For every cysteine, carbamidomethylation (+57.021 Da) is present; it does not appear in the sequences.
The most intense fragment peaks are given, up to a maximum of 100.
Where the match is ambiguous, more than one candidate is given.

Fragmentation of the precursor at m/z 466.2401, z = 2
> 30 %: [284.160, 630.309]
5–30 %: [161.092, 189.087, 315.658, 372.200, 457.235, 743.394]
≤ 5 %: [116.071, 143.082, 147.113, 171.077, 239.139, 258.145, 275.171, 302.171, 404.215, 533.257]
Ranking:
#1 STLPEEQK (very strong)
Modifications: none | Monoisotopic mass: 930.4658 Da | Error: -0.2 ppm | Intensity explained: 98% | Residues the ladder does not order: S1-T2
Peak assignments: [(147.113, "y1"), (275.171, "y2"), (404.215, "y3"), (533.257, "y4"), (630.309, "y5"), (315.658, "y5^2+"), (743.394, "y6"), (372.200, "y6^2+"), (189.087, "b2"), (302.171, "b3"), (258.145, "y2-NH3"), (171.077, "b2-H2O"), (284.160, "b3-H2O"), (161.092, "a2"), (457.235, "precursor-H2O^2+")]

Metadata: Sample conditions: run type: standard. Dissociation method: HCD. Source: synthetic peptides.